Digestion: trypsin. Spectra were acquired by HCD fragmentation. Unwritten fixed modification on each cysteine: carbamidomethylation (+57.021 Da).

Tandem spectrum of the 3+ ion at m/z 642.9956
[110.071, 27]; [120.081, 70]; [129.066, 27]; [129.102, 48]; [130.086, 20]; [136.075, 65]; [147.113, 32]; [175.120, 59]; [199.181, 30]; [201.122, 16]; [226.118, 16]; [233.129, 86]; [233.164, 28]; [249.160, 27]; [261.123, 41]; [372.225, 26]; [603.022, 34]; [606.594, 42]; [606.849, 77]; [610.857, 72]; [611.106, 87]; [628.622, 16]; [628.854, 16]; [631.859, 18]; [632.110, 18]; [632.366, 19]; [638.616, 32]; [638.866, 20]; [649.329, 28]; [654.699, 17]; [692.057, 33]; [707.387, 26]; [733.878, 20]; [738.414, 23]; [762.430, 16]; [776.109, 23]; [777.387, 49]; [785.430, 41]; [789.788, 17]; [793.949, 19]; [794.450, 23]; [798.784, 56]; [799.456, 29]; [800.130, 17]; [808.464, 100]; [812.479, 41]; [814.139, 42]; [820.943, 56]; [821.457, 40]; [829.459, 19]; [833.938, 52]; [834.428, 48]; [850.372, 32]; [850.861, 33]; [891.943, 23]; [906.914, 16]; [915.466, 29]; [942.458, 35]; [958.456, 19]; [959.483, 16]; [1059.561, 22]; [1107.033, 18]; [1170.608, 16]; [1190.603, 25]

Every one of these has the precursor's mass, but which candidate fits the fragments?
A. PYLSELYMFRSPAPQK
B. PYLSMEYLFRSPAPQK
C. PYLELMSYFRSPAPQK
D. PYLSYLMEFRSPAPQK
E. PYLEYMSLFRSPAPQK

D, namely PYLSYLMEFRSPAPQK. b and y ions matched to peaks: 7 for A, 7 for B, 6 for C, 9 for D and 6 for E.

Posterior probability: 99%
Fragment ions:
120.081 → Imm-F
129.102 → y1-H2O
130.086 → y1-NH3
136.075 → Imm-Y
147.113 → y1
233.129 → a2
261.123 → b2
372.225 → y3
733.878 → y12++
777.387 → y13++
833.938 → y14++
915.466 → y15++
1059.561 → y9
1190.603 → y10